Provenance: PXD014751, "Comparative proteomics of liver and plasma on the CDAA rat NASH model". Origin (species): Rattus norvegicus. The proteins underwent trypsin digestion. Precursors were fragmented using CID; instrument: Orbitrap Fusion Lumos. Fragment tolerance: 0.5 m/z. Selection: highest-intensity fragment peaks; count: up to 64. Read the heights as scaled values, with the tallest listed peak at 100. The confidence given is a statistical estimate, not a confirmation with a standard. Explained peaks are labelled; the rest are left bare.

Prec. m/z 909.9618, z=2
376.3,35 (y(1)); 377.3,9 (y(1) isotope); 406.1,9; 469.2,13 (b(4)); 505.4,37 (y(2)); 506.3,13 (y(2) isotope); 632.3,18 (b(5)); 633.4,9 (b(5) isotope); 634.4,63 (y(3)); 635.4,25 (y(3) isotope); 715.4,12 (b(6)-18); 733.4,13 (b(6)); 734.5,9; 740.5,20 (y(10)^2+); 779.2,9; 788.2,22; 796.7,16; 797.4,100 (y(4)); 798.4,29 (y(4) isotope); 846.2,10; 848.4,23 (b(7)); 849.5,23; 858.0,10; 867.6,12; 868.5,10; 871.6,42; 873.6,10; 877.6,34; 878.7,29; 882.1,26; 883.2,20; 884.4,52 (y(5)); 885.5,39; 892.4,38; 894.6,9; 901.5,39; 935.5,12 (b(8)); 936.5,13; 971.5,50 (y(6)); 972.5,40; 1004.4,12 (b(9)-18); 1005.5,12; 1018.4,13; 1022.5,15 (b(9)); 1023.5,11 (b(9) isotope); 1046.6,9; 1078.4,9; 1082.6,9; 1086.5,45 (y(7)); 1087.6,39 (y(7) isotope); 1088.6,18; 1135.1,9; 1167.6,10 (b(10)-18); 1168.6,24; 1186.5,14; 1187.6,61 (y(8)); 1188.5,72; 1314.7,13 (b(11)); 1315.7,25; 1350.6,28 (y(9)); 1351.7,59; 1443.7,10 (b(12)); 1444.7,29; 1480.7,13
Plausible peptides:
1) LLLEYTDSSYEEK[TMT6plex] (99%)
Chemical formula: C79[13C]4H128N15[15N]O29 | Error: -2.6 ppm | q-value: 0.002 | Measured neutral mass: 1817.909 Da | Residues the ladder does not order: none